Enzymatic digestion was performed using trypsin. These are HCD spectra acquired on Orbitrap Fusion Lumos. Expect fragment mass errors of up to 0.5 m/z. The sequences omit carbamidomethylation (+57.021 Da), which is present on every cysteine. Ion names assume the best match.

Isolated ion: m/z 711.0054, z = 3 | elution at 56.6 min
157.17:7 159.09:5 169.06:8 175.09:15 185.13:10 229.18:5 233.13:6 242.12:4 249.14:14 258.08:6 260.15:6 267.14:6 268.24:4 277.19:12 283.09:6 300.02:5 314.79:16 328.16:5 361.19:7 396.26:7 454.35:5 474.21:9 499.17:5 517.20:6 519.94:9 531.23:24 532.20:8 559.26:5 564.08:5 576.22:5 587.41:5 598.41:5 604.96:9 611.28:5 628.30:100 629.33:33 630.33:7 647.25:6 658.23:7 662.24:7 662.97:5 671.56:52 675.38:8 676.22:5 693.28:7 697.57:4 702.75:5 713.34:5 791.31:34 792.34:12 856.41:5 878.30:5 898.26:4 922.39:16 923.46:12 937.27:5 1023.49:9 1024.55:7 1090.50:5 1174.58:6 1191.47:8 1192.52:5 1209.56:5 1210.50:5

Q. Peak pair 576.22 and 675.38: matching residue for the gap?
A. gap=99.16; residue=valine (V); residue mass=99.07

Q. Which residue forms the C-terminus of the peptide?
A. The residue is arginine (R).

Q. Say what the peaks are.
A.
- y(1) +R, 175.09
- y(3) +AD, 361.19
- y(4) +I, 474.21
- y(5) +G, 531.23
- y(6) +P, 628.30
- y(6)++, 314.79
- y(7) +Y, 791.31
- y(7)++, 396.26
- y(8) +M, 922.39
- y(9) +T, 1023.49
- b(2) +LY, 277.19
- b(5) +ANN, 576.22
- b(6) +V, 675.38
- b(12), 1209.56
- b(12)++, 604.96
- y(1)-H2O, 157.17
- b(5)-NH3, 559.26
- b(11)-H2O, 1090.50
- b(12)-H2O, 1191.47
- a(2), 249.14
- y(5) isotope, 532.20
- y(6) isotope, 629.33
- y(7) isotope, 792.34
- y(9) isotope, 1024.55

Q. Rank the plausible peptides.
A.
#1 LYANNVMSGGTTMYPGIADR | high, 99%

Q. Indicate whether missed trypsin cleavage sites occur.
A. There are none.

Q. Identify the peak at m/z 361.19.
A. The ion y(3) accounts for m/z 361.19: the last 3 residues (ADR), charge 1+.

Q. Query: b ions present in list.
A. b2, b5, b6 and b12.